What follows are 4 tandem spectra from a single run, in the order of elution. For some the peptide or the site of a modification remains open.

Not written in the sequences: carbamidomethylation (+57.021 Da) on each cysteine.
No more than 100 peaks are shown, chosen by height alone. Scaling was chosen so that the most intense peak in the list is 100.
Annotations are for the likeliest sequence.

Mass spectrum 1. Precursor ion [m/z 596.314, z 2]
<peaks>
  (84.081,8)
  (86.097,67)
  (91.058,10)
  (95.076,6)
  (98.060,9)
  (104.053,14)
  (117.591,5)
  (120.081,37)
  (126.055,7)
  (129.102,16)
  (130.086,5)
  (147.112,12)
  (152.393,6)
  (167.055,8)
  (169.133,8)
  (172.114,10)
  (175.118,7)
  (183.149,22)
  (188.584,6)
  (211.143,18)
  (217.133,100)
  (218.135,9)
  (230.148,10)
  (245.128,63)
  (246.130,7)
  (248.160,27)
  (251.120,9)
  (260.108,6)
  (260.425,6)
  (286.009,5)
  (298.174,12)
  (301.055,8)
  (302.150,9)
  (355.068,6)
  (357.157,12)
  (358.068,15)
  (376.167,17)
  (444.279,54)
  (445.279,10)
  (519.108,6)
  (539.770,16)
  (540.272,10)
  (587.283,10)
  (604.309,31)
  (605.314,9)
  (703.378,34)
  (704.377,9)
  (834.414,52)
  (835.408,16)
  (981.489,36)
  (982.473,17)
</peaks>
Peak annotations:
m/z 217.133: int. PF-CO
m/z 86.097: imm. L/I
m/z 245.128: int. PF
m/z 444.279: y4
m/z 834.414: y7
m/z 120.081: imm. F
m/z 981.489: y8
m/z 703.378: y6
m/z 604.309: y5
m/z 248.160: y2
m/z 183.149: a2
m/z 211.143: b2
m/z 376.167: int. PFM
m/z 129.102: y1-H2O
m/z 539.770: y9++
m/z 104.053: imm. M
m/z 298.174: int. PVT
m/z 357.157: int. VCP
m/z 147.112: y1
m/z 445.279: y4 isotope
m/z 230.148: y2-H2O
m/z 587.283: y5-NH3
m/z 540.272: y9++ isotope
m/z 704.377: y6 isotope
m/z 605.314: y5 isotope
m/z 218.135: int. PF-CO isotope
m/z 84.081: imm. K-NH3
m/z 246.130: int. PF isotope
m/z 130.086: y1-NH3
Top candidate: IPFMVCPVTK
Confidence: 0.99

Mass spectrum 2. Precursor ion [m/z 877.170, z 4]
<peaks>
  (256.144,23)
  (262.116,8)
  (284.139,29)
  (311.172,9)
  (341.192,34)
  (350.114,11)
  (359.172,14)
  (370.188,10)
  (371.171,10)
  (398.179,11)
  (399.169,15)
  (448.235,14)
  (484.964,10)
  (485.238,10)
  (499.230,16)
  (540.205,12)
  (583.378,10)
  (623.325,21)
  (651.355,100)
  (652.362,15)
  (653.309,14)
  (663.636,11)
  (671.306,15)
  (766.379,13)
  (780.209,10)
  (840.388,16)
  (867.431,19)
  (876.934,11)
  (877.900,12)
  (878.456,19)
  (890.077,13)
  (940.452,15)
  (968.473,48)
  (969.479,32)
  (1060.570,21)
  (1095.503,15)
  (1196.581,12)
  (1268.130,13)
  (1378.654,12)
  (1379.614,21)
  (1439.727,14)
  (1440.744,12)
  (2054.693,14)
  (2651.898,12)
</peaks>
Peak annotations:
m/z 651.355: y6
m/z 968.473: y9
m/z 341.192: y3
m/z 969.479: y9 isotope
m/z 284.139: int. PW
m/z 256.144: int. PW-CO
m/z 867.431: y8
m/z 499.230: b5-H2O
m/z 671.306: b7-H2O
m/z 652.362: y6 isotope
m/z 359.172: int. WTA
m/z 1439.727: y13
m/z 448.235: y12+++
m/z 766.379: y7
m/z 398.179: b4-H2O
m/z 371.171: int. PWS
m/z 311.172: int. PNV
m/z 262.116: int. FN
Top candidate: AGTWTATPWSGAGIAVHTGEDPFNITTDPNVHGK
Confidence: 0.60
Could also be: something unlisted - 0.40

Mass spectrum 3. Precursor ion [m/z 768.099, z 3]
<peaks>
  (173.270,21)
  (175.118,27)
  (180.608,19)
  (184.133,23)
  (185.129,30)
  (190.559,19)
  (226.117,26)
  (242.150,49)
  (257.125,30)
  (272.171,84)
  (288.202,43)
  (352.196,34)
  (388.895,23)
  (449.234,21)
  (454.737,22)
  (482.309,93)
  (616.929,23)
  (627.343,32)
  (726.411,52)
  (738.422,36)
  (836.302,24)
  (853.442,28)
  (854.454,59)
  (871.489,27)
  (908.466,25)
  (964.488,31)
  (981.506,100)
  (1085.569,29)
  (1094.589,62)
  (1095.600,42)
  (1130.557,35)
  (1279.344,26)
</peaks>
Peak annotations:
m/z 981.506: y8
m/z 482.309: y4
m/z 272.171: y2
m/z 1094.589: y9
m/z 726.411: b7
m/z 242.150: int. LQ
m/z 1095.600: y9 isotope
m/z 738.422: y6
m/z 627.343: b6
m/z 964.488: y8-NH3
m/z 185.129: int. AL
m/z 257.125: int. QQ
m/z 853.442: y7
m/z 175.118: y1
m/z 226.117: b2-H2O
Top candidate: DKQALAVLQQLLQDQQPLPR
Confidence: 0.90

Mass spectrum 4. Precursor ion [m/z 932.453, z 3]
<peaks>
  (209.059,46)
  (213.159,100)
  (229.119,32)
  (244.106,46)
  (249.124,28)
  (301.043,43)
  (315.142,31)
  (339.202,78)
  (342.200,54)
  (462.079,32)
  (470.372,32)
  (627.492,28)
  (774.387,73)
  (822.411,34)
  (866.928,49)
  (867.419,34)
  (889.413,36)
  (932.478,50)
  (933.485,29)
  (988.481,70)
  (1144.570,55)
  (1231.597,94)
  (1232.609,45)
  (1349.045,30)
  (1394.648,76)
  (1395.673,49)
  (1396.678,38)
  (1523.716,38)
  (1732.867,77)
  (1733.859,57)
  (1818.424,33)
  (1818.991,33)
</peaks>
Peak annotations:
m/z 213.159: b2
m/z 1231.597: y11
m/z 339.202: int. PIQ
m/z 1732.867: y15
m/z 1394.648: y12
m/z 774.387: y6
m/z 988.481: y8
m/z 1733.859: y15 isotope
m/z 1144.570: y10
m/z 342.200: b3
m/z 866.928: y15++
m/z 244.106: int. GW
m/z 1232.609: y11 isotope
m/z 889.413: y7
m/z 229.119: int. VE
m/z 315.142: int. AGW
Top candidate: LVEFAGWEMPIQYSGVVDEYHAVR
Confidence: 0.90

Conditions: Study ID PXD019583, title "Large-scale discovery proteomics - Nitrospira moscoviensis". The biological source of the sample is Nitrospira moscoviensis. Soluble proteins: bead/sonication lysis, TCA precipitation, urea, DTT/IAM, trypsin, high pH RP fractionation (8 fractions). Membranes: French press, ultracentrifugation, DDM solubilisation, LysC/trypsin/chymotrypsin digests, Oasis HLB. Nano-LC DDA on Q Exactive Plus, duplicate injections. Recorded for this sample: run type: fraction series; strain: M-1; genome: NZ_CP011801.1; material: cells; medium: NOB mineral salts medium with nitrite; setting: membrane bioreactor, steady state; extract: soluble protein fraction, high pH reversed-phase fractionated; fraction: high pH fraction 7. Digestion protease: trypsin.